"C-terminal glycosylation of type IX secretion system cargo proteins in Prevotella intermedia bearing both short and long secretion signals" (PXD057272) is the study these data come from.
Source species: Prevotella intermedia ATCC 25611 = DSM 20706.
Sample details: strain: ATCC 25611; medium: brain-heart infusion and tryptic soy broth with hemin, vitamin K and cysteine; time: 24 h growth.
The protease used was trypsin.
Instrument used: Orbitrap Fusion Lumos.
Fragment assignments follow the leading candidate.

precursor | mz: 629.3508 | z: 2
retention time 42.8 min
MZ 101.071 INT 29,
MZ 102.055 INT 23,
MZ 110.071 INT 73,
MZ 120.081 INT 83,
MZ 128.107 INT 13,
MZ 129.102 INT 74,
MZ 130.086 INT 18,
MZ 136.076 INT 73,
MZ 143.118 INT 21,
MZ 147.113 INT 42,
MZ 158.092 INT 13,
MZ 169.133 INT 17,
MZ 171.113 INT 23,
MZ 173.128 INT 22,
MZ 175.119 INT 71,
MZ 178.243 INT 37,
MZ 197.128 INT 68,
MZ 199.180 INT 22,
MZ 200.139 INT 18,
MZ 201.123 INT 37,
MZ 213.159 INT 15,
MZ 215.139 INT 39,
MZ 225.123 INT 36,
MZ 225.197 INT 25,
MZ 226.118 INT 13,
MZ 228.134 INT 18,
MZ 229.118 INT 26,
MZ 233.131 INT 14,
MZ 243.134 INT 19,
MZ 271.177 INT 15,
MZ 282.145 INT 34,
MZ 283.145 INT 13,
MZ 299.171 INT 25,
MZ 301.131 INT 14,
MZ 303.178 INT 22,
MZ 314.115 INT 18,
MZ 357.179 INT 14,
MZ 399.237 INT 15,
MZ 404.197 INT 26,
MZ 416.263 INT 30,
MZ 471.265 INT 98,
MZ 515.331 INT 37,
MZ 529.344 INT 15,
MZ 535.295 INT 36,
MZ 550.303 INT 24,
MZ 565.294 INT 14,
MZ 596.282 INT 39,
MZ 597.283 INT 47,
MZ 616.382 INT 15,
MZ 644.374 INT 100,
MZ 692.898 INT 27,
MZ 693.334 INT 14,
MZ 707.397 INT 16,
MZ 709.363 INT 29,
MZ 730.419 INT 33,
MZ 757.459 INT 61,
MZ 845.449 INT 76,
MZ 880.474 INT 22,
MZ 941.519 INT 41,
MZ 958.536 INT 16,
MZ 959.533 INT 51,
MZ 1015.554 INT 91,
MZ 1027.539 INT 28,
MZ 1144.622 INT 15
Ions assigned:
- immonium Q, 101.071
- immonium E, 102.055
- a2, 143.118
- y1-NH3, 158.092
- b2, 171.113
- y1, 175.119
- a3, 271.177
- b3-NH3, 282.145
- b3, 299.171
- int(EVQ), 357.179
- y3-NH3, 399.237
- y3, 416.263
- y7-H2O++, 471.265
- y4, 515.331
- y8-H2O++, 535.295
- y5, 644.374
- y6, 757.459
- y7-H2O, 941.519
- y7, 959.533
- y9, 1144.622
Sequence: LGQW(ox)IEVQIR (fairly high, 90%)
Modifications: oxidation on W4
Elemental formula: C57H92N16O16
Calculated monoisotopic mass: 1256.6877 Da
Share of listed intensity explained: 35%
Bonds covered: 8 of 9
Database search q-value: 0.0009
Observed mass: 1256.687 Da
Order not fixed by the main ion series: Q8-I9